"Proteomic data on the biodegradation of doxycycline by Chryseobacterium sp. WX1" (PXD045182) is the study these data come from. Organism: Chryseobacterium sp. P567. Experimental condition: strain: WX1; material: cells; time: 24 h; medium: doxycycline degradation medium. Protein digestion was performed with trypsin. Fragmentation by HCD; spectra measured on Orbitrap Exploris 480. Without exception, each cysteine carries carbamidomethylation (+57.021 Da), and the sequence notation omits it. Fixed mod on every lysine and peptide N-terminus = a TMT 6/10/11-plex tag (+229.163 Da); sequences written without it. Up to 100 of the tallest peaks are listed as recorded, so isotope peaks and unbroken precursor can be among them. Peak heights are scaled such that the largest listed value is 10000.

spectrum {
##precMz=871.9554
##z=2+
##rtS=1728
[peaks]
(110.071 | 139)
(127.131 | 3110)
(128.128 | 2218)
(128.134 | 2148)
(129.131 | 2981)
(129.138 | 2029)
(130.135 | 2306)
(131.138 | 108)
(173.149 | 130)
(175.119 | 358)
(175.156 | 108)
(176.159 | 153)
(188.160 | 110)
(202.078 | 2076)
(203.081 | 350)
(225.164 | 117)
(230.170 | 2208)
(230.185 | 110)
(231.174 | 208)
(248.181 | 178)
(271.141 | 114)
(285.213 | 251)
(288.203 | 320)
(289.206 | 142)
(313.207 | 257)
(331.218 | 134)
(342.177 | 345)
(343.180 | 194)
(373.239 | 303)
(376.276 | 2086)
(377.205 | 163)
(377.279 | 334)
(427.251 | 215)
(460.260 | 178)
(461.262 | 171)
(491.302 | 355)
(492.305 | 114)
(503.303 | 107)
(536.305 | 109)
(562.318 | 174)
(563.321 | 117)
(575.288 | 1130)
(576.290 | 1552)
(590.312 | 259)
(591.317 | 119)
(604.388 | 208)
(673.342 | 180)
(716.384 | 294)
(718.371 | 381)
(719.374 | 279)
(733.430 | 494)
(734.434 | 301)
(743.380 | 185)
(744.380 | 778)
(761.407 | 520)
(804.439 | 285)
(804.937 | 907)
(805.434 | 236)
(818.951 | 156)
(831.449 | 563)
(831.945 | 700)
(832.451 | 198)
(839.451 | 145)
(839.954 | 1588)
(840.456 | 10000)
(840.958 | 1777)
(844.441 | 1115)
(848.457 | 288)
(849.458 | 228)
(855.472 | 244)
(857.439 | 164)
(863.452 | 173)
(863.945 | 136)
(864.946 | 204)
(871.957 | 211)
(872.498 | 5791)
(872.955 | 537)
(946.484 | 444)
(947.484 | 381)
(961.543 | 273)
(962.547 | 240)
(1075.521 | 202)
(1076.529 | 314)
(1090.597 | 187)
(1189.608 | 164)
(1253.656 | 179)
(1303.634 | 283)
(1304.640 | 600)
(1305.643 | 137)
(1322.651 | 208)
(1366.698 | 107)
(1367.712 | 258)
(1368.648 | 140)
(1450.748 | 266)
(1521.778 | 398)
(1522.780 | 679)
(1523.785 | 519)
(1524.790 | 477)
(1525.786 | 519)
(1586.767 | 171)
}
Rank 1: M(ox)NYQLDEIDK
Assignment confidence: 90%
Modified residues: oxidation on M1
Elemental formula: C70[13C]8H125N15[15N]2O25S
Calculated mass: 1741.8962 Da
Mass error: +0.0 ppm
Bond coverage: 7 of 9
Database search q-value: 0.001
Observed mass: 1741.896 Da
Fragment assignments:
127.13 → reporter ion
128.13 → reporter ion
128.13 → reporter ion
129.13 → reporter ion
129.14 → reporter ion
130.14 → reporter ion
131.14 → reporter ion
230.17 → whole tag
231.17 → whole tag 13C
376.28 → y1
377.21 → b1
377.28 → y1 13C
427.25 → b2-CH4SO
491.30 → y2
492.31 → y2 13C
590.31 → b3-CH4SO
591.32 → b3-CH4SO 13C
604.39 → y3
718.37 → b4-CH4SO
719.37 → b4-CH4SO 13C
733.43 → y4
734.43 → y4 13C
839.95 → precursor-CH4SO++
848.46 → y5
849.46 → y5 13C
871.96 → precursor++
946.48 → b6-CH4SO
947.48 → b6-CH4SO 13C
961.54 → y6
962.55 → y6 13C
1075.52 → b7-CH4SO
1303.63 → b9-CH4SO
1366.70 → y9